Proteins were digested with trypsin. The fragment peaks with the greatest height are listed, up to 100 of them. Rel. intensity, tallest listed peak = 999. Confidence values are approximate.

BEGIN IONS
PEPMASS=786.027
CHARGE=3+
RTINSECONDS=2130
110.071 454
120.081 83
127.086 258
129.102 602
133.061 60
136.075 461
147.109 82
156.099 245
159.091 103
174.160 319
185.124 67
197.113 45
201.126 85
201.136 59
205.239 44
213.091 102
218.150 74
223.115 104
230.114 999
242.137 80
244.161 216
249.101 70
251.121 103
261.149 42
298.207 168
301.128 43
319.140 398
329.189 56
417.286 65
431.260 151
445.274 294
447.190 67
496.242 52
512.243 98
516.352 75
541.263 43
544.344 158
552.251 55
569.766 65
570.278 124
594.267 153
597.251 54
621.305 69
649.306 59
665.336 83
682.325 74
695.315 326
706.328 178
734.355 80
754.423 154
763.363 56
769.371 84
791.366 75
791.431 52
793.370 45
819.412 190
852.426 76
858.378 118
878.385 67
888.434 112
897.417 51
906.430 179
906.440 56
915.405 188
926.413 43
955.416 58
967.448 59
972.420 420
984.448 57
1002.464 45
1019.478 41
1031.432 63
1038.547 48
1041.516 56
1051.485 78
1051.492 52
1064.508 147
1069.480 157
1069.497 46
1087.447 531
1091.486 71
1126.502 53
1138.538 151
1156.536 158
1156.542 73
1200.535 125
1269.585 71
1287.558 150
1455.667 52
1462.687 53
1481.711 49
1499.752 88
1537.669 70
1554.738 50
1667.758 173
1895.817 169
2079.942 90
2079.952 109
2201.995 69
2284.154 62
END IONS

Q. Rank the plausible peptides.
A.
* GPSQAQHISYSLDGGYTFQHY, 99%

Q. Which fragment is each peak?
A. 110.071 = immonium H, 120.081 = immonium F, 127.086 = a2, 136.075 = immonium Y, 301.128 = y2-18, 319.140 = y2, 512.243 = int PSQAQ, 569.766 = b11-18^2+, 594.267 = y4, 649.306 = int PSQAQH, 695.315 = y5, 706.328 = b7, 819.412 = b8, 858.378 = y6, 888.434 = b9-18, 906.440 = b9, 915.405 = y7, 972.420 = y8, 1019.478 = b19^2+, 1041.516 = a10, 1051.492 = b10-18, 1069.497 = b10, 1087.447 = y9, 1138.538 = b11-18, 1156.536 = b11, 1200.535 = y10, 1287.558 = y11, 1537.669 = y13, 2201.995 = y19